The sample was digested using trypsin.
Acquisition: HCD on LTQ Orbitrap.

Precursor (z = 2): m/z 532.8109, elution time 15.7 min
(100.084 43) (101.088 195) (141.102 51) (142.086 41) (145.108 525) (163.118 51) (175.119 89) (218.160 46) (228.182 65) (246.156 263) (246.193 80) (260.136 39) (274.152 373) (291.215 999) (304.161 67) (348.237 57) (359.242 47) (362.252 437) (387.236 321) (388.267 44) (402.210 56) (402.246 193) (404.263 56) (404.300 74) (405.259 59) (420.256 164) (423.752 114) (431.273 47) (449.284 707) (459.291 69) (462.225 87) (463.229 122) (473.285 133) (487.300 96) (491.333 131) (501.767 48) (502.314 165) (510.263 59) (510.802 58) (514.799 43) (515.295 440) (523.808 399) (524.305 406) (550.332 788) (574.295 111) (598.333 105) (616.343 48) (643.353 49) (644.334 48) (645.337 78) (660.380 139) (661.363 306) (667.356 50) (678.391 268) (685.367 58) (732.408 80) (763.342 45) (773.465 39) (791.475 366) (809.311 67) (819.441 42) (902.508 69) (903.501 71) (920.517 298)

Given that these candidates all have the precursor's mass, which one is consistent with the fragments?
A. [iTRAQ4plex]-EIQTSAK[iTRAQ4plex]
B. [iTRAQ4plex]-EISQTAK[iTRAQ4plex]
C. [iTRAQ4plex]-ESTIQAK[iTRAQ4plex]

A
The b and y ions that match come to 10 for A, 6 for B and 5 for C.

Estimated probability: 0.99
Fragment ions:
145.108	tag ion
246.156	a1
274.152	b1
291.215	y1
359.242	a2
362.252	y2
387.236	b2
431.273	y3-H2O
449.284	y3
487.300	a3
515.295	b3
523.808	p-H2O^2
524.305	p-NH3^2
550.332	y4
598.333	b4-H2O
616.343	b4
660.380	y5-H2O
661.363	y5-NH3
678.391	y5
685.367	b5-H2O
773.465	y6-H2O
791.475	y6